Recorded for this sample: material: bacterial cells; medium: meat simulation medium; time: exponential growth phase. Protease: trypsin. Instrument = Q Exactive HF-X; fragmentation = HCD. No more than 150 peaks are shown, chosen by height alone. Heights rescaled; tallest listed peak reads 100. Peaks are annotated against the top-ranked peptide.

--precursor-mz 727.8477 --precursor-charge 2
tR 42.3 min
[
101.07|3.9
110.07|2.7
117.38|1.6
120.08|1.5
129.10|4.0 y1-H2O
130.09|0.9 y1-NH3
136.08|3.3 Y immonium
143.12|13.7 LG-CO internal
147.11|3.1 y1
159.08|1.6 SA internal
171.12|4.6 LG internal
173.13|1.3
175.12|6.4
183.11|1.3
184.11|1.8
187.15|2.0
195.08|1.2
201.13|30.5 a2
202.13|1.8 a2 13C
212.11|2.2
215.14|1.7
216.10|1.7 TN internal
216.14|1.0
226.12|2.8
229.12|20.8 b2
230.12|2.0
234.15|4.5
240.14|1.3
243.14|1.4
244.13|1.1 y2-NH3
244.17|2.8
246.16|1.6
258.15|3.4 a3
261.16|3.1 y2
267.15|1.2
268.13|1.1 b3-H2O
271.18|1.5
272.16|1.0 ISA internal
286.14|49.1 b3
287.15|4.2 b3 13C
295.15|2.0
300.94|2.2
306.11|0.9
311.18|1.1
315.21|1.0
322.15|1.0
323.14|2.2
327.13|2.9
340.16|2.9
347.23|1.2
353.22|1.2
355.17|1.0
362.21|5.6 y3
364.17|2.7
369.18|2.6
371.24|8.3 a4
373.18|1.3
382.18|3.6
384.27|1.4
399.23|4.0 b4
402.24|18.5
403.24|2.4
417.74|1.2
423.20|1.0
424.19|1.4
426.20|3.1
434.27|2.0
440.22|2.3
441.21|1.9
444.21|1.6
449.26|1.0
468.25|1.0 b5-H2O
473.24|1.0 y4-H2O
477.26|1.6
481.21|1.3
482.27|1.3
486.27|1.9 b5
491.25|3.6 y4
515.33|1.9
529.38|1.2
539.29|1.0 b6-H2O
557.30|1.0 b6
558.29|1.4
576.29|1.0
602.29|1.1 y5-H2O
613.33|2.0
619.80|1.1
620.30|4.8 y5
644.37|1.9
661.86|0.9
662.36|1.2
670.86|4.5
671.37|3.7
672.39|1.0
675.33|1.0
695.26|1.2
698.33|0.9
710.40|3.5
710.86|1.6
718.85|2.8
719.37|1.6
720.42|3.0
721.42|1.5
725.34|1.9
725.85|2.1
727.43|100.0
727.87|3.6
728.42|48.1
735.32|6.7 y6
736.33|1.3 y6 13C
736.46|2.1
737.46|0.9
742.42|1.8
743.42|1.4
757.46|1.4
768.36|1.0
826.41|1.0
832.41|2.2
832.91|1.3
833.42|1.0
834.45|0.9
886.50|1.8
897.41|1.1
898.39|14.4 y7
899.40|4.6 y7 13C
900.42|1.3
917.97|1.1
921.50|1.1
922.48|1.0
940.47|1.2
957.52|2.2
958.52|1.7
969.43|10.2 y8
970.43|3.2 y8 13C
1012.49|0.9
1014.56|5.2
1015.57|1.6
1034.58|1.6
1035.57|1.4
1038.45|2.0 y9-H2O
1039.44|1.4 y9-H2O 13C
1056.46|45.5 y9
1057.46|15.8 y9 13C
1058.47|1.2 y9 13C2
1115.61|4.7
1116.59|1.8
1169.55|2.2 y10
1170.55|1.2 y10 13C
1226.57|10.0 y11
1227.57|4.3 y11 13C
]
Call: DLGISAYDEETNK
Confidence in the match: confident, 99%
Modified residues: none | Precursor mass error: +16.2 ppm | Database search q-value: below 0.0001 | Neutral mass: 1453.681 Da | Order not shown by the fragments: D1-L2
Likely co-fragmented peptide: NPQTGAEIEIPASK, 2+, precursor 727.89. Ions: 212.11 = b2, 234.15 = y2, 340.16 = b3, 402.24 = y4, 441.21 = b4, 515.33 = y5, 644.37 = y6, 757.46 = y7, 886.50 = y8, 1014.56 = y10, 1115.61 = y11